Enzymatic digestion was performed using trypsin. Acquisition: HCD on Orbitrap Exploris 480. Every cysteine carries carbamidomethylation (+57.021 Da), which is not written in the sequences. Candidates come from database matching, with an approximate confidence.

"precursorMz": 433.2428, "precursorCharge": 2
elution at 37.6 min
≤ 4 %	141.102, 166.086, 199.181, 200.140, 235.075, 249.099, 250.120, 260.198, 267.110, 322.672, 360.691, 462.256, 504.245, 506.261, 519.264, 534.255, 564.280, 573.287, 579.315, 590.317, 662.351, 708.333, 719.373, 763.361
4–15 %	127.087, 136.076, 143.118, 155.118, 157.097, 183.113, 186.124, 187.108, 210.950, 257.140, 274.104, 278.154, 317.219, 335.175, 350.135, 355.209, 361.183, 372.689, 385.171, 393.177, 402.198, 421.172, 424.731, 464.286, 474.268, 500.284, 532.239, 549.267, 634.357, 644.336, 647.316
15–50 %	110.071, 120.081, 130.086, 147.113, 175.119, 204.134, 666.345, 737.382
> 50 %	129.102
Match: KASDFIGK (confident, 99%)
Modifications: none; Calculated mass: 864.4705 Da; Explained intensity: 67%; Backbone bonds with an ion: 7 of 7; Measured neutral mass: 864.471 Da; Order not fixed by the main ion series: none
Annotated peaks:
- 147.113: y1
- 204.134: y2
- 317.219: y3
- 464.286: y4
- 579.315: y5
- 666.345: y6
- 737.382: y7
- 200.140: b2
- 402.198: b4
- 549.267: b5
- 662.351: b6
- 719.373: b7
- 129.102: y1-18
- 130.086: y1-17
- 186.124: y2-18
- 187.108: y2-17
- 183.113: b2-17
- 385.171: b4-17
- 532.239: b5-17
- 644.336: b6-18
- 322.672: b6-18^2+
- 634.357: a6
- 424.731: p-17^2+
- 274.104: int ASD
- 350.135: int SDF
- 421.172: int ASDF
- 120.081: immonium F